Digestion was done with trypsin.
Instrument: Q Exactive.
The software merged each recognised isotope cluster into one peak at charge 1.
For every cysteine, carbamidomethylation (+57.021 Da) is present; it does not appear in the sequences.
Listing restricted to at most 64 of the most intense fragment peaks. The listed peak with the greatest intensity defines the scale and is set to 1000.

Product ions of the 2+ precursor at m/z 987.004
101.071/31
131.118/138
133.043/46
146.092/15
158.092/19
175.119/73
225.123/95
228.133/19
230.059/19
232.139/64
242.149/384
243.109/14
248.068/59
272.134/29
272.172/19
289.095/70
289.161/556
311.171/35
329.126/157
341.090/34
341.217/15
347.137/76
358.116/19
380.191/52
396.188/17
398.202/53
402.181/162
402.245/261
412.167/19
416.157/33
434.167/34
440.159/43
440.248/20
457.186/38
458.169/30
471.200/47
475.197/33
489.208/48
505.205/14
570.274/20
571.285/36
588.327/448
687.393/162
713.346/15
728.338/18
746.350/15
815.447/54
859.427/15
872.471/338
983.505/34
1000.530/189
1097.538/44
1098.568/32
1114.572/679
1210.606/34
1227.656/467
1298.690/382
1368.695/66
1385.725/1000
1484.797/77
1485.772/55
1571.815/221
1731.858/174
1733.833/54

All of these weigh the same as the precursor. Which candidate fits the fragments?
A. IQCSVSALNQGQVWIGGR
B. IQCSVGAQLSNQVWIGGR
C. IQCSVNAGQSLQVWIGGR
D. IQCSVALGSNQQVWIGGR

IQCSVSALNQGQVWIGGR, choice A. Count the b and y ions that match: 21 for A, 14 for B, 14 for C and 14 for D.

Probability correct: 99%
Interpreted peaks:
  1385.73 y13
  1114.57 y10
  289.16 y3
  1227.66 y11
  588.33 y5
  242.15 b2
  1298.69 y12
  872.47 y8
  402.25 y4
  1571.82 y15
  1000.53 y9
  1731.86 y16
  402.18 b3
  687.39 y6
  329.13 int CSV-H2O
  225.12 b2-NH3
  1484.80 y14
  347.14 int CSV
  175.12 y1
  289.10 int QC
  1368.70 y13-NH3
  232.14 y2
  248.07 int CS
  815.45 y7
  489.21 b4
  471.20 b4-H2O
  133.04 immonium C(cam)
  1097.54 y10-NH3
  434.17 int CSVS
  983.51 y9-NH3
  475.20 int QCSV
  101.07 immonium Q
  272.13 y3-NH3
  570.27 b5-H2O
  158.09 y1-NH3
  228.13 int LN
  230.06 int CS-H2O
  728.34 b7-H2O
  746.35 b7
  859.43 b8
  243.11 int NQ